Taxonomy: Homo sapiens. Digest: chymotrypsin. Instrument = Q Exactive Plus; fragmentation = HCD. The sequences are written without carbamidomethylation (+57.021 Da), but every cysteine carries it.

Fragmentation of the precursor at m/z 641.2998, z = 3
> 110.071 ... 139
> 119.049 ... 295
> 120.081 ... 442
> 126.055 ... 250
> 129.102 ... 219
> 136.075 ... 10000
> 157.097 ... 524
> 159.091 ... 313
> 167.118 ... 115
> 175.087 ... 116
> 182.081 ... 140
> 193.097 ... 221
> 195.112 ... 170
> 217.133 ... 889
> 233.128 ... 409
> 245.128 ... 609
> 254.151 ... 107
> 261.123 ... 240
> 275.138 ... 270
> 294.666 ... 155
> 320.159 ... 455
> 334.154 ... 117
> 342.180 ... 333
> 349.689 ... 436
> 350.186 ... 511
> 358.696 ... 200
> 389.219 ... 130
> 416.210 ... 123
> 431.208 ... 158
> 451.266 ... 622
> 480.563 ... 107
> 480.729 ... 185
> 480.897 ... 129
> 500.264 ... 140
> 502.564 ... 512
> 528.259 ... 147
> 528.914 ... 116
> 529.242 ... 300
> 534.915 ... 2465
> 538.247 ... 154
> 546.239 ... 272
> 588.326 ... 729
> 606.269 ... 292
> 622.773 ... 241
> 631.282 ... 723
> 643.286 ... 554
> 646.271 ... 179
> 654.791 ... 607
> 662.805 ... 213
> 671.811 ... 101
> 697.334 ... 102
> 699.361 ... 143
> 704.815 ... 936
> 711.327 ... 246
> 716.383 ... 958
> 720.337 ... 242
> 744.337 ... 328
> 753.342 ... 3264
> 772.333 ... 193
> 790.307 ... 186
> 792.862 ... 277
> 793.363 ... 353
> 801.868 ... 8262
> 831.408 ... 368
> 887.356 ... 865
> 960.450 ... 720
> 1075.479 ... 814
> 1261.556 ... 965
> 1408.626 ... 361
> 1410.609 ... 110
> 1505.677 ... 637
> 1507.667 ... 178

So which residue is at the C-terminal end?
Tyrosine, i.e. Y.

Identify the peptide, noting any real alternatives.
VGYPPFWDEDQHRLY (0.99)

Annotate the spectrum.
182.081 = y1, 451.266 = y3, 588.326 = y4, 294.666 = y4++, 716.383 = y5, 358.696 = y5++, 831.408 = y6, 416.210 = y6++, 960.450 = y7, 480.729 = y7++, 1075.479 = y8, 538.247 = y8++, 1261.556 = y9, 631.282 = y9++, 1408.626 = y10, 704.815 = y10++, 1505.677 = y11, 753.342 = y11++, 801.868 = y12++, 534.915 = y12+++, 157.097 = b2, 320.159 = b3, 699.361 = y5-NH3, 350.186 = y5-NH3++, 529.242 = y8-H2O++, 622.773 = y9-NH3++, 744.337 = y11-H2O++, 792.862 = y12-H2O++, 793.363 = y12-NH3++, 129.102 = a2, 167.118 = internal PP-CO, 195.112 = internal PP, 217.133 = internal PF-CO, 233.128 = internal YP-CO, 245.128 = internal PF, 261.123 = internal YP, 334.154 = internal FW, 342.180 = internal PPF, 431.208 = internal PFW, 528.259 = internal PPFW, 643.286 = internal PPFWD, 772.333 = internal PPFWDE, 790.307 = internal PFWDED, 110.071 = imm H, 120.081 = imm F, 136.075 = imm Y, 159.091 = imm W